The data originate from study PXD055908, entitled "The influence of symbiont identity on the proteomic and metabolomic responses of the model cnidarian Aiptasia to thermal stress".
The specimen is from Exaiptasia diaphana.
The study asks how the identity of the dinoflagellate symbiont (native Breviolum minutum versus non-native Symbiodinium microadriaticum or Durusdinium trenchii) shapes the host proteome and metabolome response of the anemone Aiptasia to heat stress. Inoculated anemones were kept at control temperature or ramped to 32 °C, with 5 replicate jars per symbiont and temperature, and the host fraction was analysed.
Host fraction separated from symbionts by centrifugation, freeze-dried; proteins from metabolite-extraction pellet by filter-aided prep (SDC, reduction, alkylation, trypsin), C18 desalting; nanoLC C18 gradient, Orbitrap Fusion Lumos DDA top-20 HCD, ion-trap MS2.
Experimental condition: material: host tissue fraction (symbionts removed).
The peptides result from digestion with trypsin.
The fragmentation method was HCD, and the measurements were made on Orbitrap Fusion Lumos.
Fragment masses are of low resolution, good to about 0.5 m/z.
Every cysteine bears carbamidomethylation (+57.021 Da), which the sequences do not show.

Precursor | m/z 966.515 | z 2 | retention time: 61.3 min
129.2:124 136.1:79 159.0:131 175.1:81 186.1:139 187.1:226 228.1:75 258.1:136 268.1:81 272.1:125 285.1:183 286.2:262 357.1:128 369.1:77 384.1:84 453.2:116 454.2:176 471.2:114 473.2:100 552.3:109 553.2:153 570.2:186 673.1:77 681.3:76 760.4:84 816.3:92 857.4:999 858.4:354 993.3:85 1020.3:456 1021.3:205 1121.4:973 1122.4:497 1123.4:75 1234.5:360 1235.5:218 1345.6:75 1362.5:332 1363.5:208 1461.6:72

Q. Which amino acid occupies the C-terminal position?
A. Arginine, i.e. R.

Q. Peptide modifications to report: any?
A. No.

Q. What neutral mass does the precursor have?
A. From (m/z − 1.00728) × 2 we get 1931.015 Da.

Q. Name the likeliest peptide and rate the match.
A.
1. SVVANVQITYPSTVSNPR (very high)

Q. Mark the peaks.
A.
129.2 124 unassigned
136.1 79 Y immonium
159.0 131 a2
175.1 81 y1
186.1 139 unassigned
187.1 226 b2
228.1 75 unassigned
258.1 136 a3
268.1 81 b3-H2O
272.1 125 y2
285.1 183 unassigned
286.2 262 b3
357.1 128 b4
369.1 77 y3-NH3
384.1 84 unassigned
453.2 116 b5-H2O
454.2 176 b5-NH3
471.2 114 b5
473.2 100 y4
552.3 109 b6-H2O
553.2 153 b6-NH3
570.2 186 b6
673.1 77 unassigned
681.3 76 b7-NH3
760.4 84 y7
816.3 92 unassigned
857.4 999 y8
858.4 354 y8 13C
993.3 85 unassigned
1020.3 456 y9
1021.3 205 y9 13C
1121.4 973 y10
1122.4 497 y10 13C
1123.4 75 unassigned
1234.5 360 y11
1235.5 218 y11 13C
1345.6 75 y12-NH3
1362.5 332 y12
1363.5 208 y12 13C
1461.6 72 y13

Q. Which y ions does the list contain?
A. y1, y2, y4, y7, y8, y9, y10, y11, y12 and y13.